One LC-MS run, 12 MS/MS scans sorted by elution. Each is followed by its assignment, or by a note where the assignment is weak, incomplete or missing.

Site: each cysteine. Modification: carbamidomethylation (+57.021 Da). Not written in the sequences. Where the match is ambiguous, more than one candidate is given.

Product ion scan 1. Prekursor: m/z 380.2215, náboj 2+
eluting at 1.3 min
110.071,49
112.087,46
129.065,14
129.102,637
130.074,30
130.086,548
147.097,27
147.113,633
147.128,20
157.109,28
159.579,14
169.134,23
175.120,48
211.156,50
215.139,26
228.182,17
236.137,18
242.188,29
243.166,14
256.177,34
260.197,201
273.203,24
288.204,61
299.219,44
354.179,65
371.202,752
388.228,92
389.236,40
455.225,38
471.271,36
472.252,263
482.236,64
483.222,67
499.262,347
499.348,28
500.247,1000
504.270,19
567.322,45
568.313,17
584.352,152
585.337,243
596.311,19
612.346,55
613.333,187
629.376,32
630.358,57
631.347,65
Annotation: internal AG (129.065) | y1-H2O (129.102) | y1-NH3 (130.086) | y1 (147.113) | y2-H2O (242.188) | y2-NH3 (243.166) | y2 (260.197) | b4-NH3 (354.179) | b4 (371.202) | y3 (389.236) | a5 (472.252) | b5-H2O (482.236) | b5-NH3 (483.222) | b5 (500.247) | a6 (585.337) | b6-NH3 (596.311) | b6 (613.333)
Ranked matches:
1. [Carbamyl]-AKAGELK | uncertain
Observed mass: 758.428 Da

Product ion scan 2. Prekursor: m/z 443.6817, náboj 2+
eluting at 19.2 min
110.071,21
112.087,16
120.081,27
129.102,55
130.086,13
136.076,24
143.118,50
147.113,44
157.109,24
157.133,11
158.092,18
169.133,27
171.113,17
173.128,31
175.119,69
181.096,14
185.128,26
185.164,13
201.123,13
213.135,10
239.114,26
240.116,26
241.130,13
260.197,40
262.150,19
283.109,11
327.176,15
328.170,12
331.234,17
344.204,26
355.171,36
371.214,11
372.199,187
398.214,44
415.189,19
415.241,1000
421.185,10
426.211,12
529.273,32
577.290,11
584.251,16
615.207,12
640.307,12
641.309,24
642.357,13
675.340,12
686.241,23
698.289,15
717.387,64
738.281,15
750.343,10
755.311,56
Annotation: imm(R-NH3) (112.087) | imm(Y) (136.076) | y1-H2O (157.109) | y1-NH3 (158.092) | y1 (175.119) | y3 (421.185) | y4 (584.251) | y5 (698.289) | y6-NH3 (738.281) | y6 (755.311)
Ranked matches:
1. MGNYMDR | probable
Precursor mass error: +1.7 ppm | Organism: Homo sapiens | Observed mass: 885.349 Da

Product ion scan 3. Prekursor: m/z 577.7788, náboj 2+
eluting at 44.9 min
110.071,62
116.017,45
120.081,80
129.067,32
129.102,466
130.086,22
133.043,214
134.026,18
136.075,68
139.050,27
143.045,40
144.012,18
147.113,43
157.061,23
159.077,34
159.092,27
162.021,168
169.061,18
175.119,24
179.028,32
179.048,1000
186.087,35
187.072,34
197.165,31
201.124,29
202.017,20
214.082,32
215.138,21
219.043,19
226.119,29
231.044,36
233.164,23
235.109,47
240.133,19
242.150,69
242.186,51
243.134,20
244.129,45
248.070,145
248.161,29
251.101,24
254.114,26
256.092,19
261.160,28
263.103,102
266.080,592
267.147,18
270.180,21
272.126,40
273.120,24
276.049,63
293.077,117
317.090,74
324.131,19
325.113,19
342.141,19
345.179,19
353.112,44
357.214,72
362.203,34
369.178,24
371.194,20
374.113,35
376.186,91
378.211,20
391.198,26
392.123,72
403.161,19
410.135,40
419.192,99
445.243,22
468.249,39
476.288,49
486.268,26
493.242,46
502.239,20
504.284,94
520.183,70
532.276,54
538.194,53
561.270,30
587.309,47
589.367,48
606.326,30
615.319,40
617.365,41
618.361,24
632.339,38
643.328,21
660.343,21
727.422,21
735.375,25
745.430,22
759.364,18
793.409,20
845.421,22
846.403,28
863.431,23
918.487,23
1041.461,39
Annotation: imm(F) (120.081) | imm(C(cam)) (133.043) | y1 (179.048) | internal QG (186.087) | internal FL-CO (233.164) | internal DF-CO (235.109) | internal LQ (242.150) | b2 (242.186) | internal KD (244.129) | y2-H2O (248.070) | internal FL (261.160) | internal DF (263.103) | y2 (266.080) | internal QGS (273.120) | y3 (353.112) | b3 (357.214) | internal DFL (376.186) | internal KDF (391.198) | y4-H2O (392.123) | y4 (410.135) | b8++ (445.243) | a4 (476.288) | b4-H2O (486.268) | b4 (504.284) | y5-H2O (520.183) | y5 (538.194) | a5 (589.367) | b5 (617.365) | b6-H2O (727.422) | b6 (745.430) | y9 (1041.461)
Ranked matches:
1. IKDFLQGSSC | secure
Precursor mass error: -0.6 ppm | Organism: Homo sapiens | Observed mass: 1153.543 Da

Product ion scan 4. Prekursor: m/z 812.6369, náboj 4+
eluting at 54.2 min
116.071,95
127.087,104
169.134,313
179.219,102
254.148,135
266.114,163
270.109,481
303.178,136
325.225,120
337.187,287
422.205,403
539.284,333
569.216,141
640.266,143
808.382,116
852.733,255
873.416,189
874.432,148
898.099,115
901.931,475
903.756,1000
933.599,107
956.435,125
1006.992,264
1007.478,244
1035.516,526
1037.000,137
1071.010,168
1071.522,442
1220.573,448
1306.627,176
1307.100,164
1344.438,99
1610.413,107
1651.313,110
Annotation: internal GPV (254.148) | b3-H2O (266.114) | internal PGD (270.109) | y3 (303.178) | b5-H2O (422.205) | b6 (539.284) | internal PGDP[Oxidation]GE (569.216) | b9 (808.382) | y17++ (873.416) | y18++ (901.931) | y28+++ (903.756) | y10 (956.435) | y20++ (1006.992) | y21++ (1035.516) | y22++ (1071.010) | y25++ (1220.573) | y27++ (1306.627)
Ranked matches:
1. EGPVGVPGDP[Oxidation]GEAGPIGP[Oxidation]KGYRGDEGPPGSEGAR | outside chance
2. EGPVGVPGDP[Oxidation]GEAGPIGPKGYRGDEGPP[Oxidation]GSEGAR | outside chance
Positional isomers that this scan does not fully resolve.
Observed mass: 3246.518 Da

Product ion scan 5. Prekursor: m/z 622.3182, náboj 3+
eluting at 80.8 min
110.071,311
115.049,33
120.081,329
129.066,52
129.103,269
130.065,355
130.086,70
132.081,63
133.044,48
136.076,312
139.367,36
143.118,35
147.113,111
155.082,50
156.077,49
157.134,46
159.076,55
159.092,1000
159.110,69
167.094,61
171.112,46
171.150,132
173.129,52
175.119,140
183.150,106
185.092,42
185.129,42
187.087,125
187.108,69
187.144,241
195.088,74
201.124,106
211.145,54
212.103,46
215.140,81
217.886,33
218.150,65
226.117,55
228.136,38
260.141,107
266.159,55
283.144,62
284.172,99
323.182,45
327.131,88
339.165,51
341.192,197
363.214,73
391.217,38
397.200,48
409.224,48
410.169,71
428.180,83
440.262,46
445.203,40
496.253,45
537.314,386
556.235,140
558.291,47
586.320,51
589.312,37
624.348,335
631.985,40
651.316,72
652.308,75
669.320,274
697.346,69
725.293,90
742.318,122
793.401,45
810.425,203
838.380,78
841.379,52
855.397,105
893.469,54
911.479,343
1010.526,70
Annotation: imm(H) (110.071) | y1-H2O (129.103) | y1-NH3 (130.086) | y1 (147.113) | imm(W) (159.092) | internal GH-CO (167.094) | internal VT-CO (173.129) | a2 (183.150) | internal SP (185.092) | internal GH (195.088) | internal VT (201.124) | b2 (211.145) | internal PN (212.103) | y2-H2O (266.159) | y2 (284.172) | y3-H2O (323.182) | internal PNN[Deamidated] (327.131) | y3 (341.192) | y7-NH3++ (397.200) | internal PNN[Deamidated]T (428.180) | y4 (440.262) | y5 (537.314) | internal PNN[Deamidated]TQ (556.235) | y6 (624.348) | b6-H2O (651.316) | b6 (669.320) | internal PNN[Deamidated]TQW (742.318) | y7-NH3 (793.401) | y7 (810.425) | b7-NH3 (838.380) | b7 (855.397) | y8-H2O (893.469) | y8 (911.479)
Ranked matches:
1. IPNN[Deamidated]TQWVTWSPVGHK | uncertain
2. IPN[Deamidated]NTQWVTWSPVGHK | outside chance
3. IPNNTQ[Deamidated]WVTWSPVGHK | outside chance
Organism: Homo sapiens | Observed mass: 1863.933 Da

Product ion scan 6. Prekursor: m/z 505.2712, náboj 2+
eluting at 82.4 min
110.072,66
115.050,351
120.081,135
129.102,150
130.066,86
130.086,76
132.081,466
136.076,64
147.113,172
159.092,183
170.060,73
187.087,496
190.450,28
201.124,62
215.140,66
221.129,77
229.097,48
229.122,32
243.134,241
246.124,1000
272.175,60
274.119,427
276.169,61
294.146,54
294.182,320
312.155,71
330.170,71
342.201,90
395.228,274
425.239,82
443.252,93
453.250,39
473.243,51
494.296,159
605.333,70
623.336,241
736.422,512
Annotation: imm(F) (120.081) | y1-H2O (129.102) | y1-NH3 (130.086) | y1 (147.113) | imm(W) (159.092) | internal VT (201.124) | internal IE-CO (215.140) | internal IE (243.134) | a2 (246.124) | b2 (274.119) | y2-H2O (276.169) | y2 (294.182) | internal IEV (342.201) | y3 (395.228) | internal IEVT (443.252) | y4 (494.296) | y5-H2O (605.333) | y5 (623.336) | y6 (736.422)
Ranked matches:
1. SWIEVTFK | secure
Precursor mass error: -0.2 ppm | Organism: Homo sapiens | Observed mass: 1008.528 Da

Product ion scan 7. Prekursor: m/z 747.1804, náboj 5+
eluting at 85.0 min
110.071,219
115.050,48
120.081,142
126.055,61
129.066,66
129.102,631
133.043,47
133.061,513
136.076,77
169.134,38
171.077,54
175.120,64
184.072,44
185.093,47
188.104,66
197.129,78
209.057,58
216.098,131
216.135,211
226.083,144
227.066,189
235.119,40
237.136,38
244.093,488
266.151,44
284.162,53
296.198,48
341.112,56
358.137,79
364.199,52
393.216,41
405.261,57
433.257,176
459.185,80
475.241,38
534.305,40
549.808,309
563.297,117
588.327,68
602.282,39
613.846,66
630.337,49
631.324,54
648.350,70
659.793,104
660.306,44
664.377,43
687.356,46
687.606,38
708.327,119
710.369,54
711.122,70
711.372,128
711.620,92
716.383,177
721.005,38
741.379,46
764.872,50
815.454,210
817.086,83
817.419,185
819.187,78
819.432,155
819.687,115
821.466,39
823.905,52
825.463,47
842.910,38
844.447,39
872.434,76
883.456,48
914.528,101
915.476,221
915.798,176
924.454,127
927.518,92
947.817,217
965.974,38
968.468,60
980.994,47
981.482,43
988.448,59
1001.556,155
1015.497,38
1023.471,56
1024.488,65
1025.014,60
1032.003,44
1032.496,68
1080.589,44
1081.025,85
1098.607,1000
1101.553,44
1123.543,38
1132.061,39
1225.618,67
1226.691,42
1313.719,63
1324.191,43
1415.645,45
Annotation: imm(H) (110.071) | internal GG (115.050) | imm(C(cam)) (133.043) | internal PV-CO (169.134) | y1 (175.120) | internal PS (185.093) | internal PV (197.129) | a2 (216.098) | internal SK (216.135) | b2-H2O (226.083) | b2-NH3 (227.066) | internal HP (235.119) | internal VH (237.136) | b2 (244.093) | internal PSV-H2O (266.151) | internal PSV (284.162) | internal PVV (296.198) | b3-NH3 (341.112) | b3 (358.137) | internal PPPT (393.216) | internal PVVH (433.257) | b4 (459.185) | y3 (475.241) | y9++ (549.808) | y4 (588.327) | y10++ (613.846) | y18+++ (664.377) | b14-H2O++ (710.369) | y5 (716.383) | y6 (815.454) | y23+++ (817.086) | y23+++ isotope (817.419) | y7 (914.528) | y26+++ (915.476) | y17++ (927.518) | y27+++ (947.817) | b20-NH3++ (988.448) | y8 (1001.556) | y9-H2O (1080.589) | y9 (1098.607) | y10 (1226.691) | y11 (1313.719) | y25++ (1324.191)
Ranked matches:
1. DQNTPVVHPPPTPGSCGHGGVVN[Deamidated]ISKPSVVQLNWR | probable
Precursor mass error: +0.5 ppm | Organism: Homo sapiens | Observed mass: 3730.866 Da

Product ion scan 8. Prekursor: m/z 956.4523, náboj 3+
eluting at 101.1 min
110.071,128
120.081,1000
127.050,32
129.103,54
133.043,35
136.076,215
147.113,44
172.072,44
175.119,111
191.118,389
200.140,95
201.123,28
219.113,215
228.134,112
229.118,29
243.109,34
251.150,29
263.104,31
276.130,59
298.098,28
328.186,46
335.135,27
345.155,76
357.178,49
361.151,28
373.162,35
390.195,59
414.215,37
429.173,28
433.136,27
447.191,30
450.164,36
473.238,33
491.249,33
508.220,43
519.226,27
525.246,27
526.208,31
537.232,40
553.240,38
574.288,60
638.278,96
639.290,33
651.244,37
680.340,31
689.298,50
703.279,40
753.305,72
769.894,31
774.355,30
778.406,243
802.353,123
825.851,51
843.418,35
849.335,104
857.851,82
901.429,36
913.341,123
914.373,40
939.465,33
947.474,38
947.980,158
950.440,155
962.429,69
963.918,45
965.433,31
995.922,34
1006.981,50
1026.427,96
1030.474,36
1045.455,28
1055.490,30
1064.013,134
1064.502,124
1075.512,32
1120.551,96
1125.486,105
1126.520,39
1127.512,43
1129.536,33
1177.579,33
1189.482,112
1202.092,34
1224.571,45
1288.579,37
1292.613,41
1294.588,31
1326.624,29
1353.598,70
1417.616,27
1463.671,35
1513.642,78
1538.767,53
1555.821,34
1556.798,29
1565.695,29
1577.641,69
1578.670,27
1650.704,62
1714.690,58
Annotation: imm(H) (110.071) | imm(F) (120.081) | imm(Y) (136.076) | y1 (175.119) | b2 (263.104) | b4-H2O (447.191) | internal YFPE (537.232) | y16++ (950.440) | b17++ (965.433) | y17++ (1006.981) | y18-NH3++ (1055.490) | y18++ (1064.013) | y19++ (1120.551) | y20++ (1202.092) | y22-NH3++ (1294.588)
Ranked matches:
1. FN[Deamidated]TTYINIGSSYFPEHGYFRAPER | probable
Precursor mass error: -0.0 ppm | Organism: Homo sapiens | Observed mass: 2866.335 Da

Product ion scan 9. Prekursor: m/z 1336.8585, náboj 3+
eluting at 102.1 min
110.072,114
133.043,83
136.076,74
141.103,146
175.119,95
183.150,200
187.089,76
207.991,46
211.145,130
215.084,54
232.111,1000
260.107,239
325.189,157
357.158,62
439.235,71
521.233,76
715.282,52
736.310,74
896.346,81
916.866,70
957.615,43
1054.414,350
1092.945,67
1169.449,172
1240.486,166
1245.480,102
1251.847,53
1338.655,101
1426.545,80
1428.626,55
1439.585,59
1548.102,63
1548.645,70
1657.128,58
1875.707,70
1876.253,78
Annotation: imm(H) (110.072) | a1 (133.043) | imm(Y) (136.076) | y1 (175.119) | internal PL-CO (183.150) | internal PL (211.145) | a2 (232.111) | b2 (260.107) | internal PLN (325.189) | b3 (357.158) | y3 (521.233) | y5 (736.310) | y6 (896.346) | y8 (1054.414) | y9 (1169.449) | y10 (1240.486) | y11 (1426.545) | b28-H2O++ (1548.102)
Ranked matches:
1. CVPLNN[Deamidated]GCGCWANGTYHEAGSEFWADGTCSQWCR | uncertain
2. CVPLNNGCGCWAN[Deamidated]GTYHEAGSEFWADGTCSQWCR | uncertain
3. CVPLN[Deamidated]NGCGCWANGTYHEAGSEFWADGTCSQWCR | outside chance
Organism: Homo sapiens | Observed mass: 4007.554 Da

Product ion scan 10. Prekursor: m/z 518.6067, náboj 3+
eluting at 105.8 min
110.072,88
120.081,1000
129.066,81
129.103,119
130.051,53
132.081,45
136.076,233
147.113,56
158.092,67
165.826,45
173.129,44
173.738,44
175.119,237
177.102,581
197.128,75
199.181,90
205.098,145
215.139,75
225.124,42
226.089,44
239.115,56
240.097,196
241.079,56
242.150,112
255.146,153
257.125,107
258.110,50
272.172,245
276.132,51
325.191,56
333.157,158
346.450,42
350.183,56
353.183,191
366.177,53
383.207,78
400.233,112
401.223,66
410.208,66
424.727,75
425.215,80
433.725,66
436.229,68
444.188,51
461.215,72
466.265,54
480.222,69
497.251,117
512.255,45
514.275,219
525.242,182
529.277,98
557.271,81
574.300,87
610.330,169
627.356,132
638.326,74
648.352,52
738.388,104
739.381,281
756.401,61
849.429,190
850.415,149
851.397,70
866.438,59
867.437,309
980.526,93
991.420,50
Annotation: -
Ranked matches: unknown
Observed mass: 1552.798 Da

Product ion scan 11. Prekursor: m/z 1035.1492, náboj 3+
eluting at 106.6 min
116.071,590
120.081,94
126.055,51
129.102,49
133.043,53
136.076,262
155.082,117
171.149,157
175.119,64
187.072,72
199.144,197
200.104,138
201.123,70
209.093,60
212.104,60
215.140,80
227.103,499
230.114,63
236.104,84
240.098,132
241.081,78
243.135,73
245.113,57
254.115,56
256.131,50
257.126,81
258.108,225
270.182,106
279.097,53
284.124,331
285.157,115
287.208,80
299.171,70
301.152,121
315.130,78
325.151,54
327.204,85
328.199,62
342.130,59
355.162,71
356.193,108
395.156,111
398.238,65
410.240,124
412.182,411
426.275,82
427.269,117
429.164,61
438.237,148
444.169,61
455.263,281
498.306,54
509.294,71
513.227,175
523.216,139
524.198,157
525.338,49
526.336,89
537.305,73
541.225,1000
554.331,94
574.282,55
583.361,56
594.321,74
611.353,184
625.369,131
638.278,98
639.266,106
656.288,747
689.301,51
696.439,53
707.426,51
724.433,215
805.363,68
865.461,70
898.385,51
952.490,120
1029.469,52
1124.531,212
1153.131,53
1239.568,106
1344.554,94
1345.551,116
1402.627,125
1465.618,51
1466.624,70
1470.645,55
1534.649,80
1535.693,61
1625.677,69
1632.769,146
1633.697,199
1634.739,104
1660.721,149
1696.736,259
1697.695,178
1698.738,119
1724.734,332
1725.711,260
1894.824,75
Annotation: y1 (116.071) | imm(F) (120.081) | imm(C(cam)) (133.043) | a2 (171.149) | b2 (199.144) | y2-H2O (227.103) | y2 (245.113) | internal AQG (257.126) | b3 (270.182) | internal PGE (284.124) | internal QGV (285.157) | internal VAQ (299.171) | internal GEQ (315.130) | internal GVGI (327.204) | internal PED (342.130) | y3-H2O (355.162) | internal VAQG (356.193) | b4 (398.238) | internal PGEQ (412.182) | a5 (427.269) | internal PEDS (429.164) | b5-NH3 (438.237) | internal GEQE (444.169) | b5 (455.263) | a6 (526.336) | b6-NH3 (537.305) | y5-H2O (541.225) | b6 (554.331) | a7 (583.361) | b7-NH3 (594.321) | b7 (611.353) | y6-H2O (638.278) | y6-NH3 (639.266) | y6 (656.288) | a8 (696.439) | b8 (724.433) | p-NH3+++ (1029.469)
Ranked matches:
1. VVAQGVGIPEDSIFTM[Oxidation]ADRGECVPGEQEP | probable
Precursor mass error: -0.5 ppm | Organism: Homo sapiens | Observed mass: 3102.426 Da

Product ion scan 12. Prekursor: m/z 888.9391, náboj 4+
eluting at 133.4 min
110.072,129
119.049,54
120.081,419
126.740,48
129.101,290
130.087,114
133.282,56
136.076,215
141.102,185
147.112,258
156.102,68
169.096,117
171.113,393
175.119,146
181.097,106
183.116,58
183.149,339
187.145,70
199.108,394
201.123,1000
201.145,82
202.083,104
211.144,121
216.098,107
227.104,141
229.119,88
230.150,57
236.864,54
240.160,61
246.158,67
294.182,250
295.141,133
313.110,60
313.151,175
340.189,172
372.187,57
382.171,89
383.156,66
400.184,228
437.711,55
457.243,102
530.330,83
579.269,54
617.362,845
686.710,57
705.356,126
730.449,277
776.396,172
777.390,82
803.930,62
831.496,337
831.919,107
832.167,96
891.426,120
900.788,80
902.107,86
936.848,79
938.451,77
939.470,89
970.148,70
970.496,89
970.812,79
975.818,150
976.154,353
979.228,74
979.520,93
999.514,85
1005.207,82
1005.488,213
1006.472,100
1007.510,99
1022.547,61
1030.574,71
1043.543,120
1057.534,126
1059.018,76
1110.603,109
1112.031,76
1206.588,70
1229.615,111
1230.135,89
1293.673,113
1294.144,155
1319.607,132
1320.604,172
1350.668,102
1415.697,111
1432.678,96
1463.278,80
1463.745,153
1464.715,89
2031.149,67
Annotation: imm(H) (110.072) | imm(F) (120.081) | y1-H2O (129.101) | y1-NH3 (130.087) | imm(Y) (136.076) | y1 (147.112) | a2 (201.123) | b2 (229.119) | y2 (294.182) | internal PTN-H2O (295.141) | internal PTN (313.151) | internal PEL (340.189) | internal PTNS (400.184) | y7-NH3++ (437.711) | y3 (457.243) | y5 (705.356) | y6 (776.396) | y29++++ (831.919) | y29++++ isotope (832.167) | y7 (891.426) | y25+++ (975.818) | y25+++ isotope (976.154) | y8 (1005.488) | y18++ (1057.534) | y11 (1319.607) | y11 isotope (1320.604) | b26-H2O++ (1415.697) | y12 (1432.678)
Ranked matches:
1. DIPTNSPELEETLTHTITKLNAENN[Deamidated]ATFYFK | favoured
2. DIPTNSPELEETLTHTITKLN[Deamidated]AENNATFYFK | outside chance
Positional isomers that this scan does not fully resolve.
Organism: Homo sapiens | Observed mass: 3551.727 Da

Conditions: Material from Homo sapiens was analysed. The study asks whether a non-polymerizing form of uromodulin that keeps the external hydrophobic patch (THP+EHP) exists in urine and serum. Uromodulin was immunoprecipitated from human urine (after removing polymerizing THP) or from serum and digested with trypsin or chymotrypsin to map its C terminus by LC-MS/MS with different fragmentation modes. Protein cleavage by trypsin. Fragmentation used: HCD.